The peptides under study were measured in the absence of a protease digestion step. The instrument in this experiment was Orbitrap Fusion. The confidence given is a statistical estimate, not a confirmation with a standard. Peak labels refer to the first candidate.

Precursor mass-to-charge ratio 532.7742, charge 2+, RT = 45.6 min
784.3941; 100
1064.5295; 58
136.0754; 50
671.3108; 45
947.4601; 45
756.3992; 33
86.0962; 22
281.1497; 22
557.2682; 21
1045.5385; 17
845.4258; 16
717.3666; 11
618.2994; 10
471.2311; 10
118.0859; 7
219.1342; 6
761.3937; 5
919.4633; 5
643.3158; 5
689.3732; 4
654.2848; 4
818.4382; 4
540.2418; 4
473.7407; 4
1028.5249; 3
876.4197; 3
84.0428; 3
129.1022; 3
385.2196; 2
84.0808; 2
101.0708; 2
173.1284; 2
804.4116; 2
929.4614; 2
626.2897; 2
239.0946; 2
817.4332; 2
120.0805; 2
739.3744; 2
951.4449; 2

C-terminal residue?
V = valine.

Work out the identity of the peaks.
118.0859 -> y1; 281.1497 -> y2; 385.2196 -> b3; 557.2682 -> b5; 671.3108 -> b6; 784.3941 -> b7; 947.4601 -> b8; 540.2418 -> b5-NH3; 654.2848 -> b6-NH3; 643.3158 -> a6; 756.3992 -> a7; 919.4633 -> a8; 86.0962 -> imm. L/I; 136.0754 -> imm. Y

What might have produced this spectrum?
RVEGDNIYV, 99%

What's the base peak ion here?
m/z 784.3941 is identified as b7, representing the first 7 residues (RVEGDNI), charge 1+.

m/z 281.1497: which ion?
The signal at m/z 281.1497 is annotated y2: the last 2 residues (YV), charge 1+.